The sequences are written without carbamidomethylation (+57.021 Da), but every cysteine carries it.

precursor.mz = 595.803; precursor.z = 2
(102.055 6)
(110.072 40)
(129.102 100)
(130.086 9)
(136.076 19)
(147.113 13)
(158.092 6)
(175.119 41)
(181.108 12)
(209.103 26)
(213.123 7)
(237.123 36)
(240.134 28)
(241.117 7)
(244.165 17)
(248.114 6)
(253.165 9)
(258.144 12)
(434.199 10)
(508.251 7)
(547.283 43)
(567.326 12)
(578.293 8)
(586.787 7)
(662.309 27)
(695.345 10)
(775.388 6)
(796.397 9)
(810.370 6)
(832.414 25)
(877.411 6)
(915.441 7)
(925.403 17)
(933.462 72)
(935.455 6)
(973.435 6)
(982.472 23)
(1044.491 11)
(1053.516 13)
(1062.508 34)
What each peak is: {"175.119": "y1", "434.199": "y4", "547.283": "y5", "662.309": "y6", "775.388": "y7", "832.414": "y8", "933.462": "y9", "1062.508": "y10", "258.144": "b2", "158.092": "y1-NH3", "1044.491": "y10-H2O", "240.134": "b2-H2O", "241.117": "b2-NH3", "102.055": "immonium E"}
Matches:
1. KETGIDLSGDR - 99%
From protein: Iron-sulfur cluster biogenesis chaperone, mitochondrial (hsp70-5, Q7RVX2)
Species: Neurospora crassa
Neutral mass: 1189.591 Da

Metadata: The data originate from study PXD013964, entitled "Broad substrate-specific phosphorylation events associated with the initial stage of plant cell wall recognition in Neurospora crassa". The specimen is from Neurospora crassa. Recorded for this sample: strain: FGSC 2489; genotype: wild type; medium: Vogel's salts, pre-grown on 2% sucrose; treatment: glucomannodextrins; dose: 2 mM; time: 2 minute. The digestion used trypsin. Note that the instrument was Q Exactive.